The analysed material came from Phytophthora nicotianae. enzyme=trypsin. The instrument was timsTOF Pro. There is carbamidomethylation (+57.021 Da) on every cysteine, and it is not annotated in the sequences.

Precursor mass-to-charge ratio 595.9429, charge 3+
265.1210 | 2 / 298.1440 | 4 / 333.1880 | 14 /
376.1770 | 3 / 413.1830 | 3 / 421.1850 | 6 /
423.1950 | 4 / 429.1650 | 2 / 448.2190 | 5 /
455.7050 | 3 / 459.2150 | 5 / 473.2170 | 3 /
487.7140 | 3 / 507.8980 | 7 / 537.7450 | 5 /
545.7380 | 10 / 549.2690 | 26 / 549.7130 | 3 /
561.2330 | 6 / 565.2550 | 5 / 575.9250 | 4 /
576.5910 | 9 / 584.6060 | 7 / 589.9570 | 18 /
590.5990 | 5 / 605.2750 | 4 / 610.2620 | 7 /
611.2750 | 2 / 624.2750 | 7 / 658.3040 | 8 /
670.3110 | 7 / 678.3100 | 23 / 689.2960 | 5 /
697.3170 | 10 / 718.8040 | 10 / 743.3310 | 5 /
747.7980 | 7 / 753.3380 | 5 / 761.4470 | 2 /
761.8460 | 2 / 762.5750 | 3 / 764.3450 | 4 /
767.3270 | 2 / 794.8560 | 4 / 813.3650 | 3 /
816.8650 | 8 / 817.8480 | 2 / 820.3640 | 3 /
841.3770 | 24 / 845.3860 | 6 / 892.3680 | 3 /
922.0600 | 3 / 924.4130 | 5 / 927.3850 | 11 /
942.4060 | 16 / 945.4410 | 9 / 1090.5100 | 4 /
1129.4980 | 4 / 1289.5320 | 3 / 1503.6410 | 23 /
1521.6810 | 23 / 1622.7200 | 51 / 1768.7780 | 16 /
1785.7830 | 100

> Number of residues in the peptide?
Peptide length = 14 residues.

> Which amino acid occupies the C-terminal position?
Arginine [R].

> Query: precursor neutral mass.
(m/z − 1.00728) × 3 = 1784.807 Da.

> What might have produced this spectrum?
YTQQHWTYETDTGR, 0.90

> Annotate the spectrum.
m/z 265.1210: b2
m/z 333.1880: y3
m/z 421.1850: y7^2
m/z 448.2190: y4
m/z 473.2170: b7^2
m/z 507.8980: y12^3
m/z 545.7380: b8-18^2
m/z 549.2690: y5
m/z 610.2620: b9-18^2
m/z 624.2750: y10-18^2
m/z 658.3040: b5
m/z 678.3100: y6
m/z 697.3170: y11^2
m/z 718.8040: b11-17^2
m/z 841.3770: y7
m/z 924.4130: y8-18
m/z 942.4060: y8
m/z 945.4410: b7
m/z 1503.6410: y12-18
m/z 1521.6810: y12
m/z 1622.7200: y13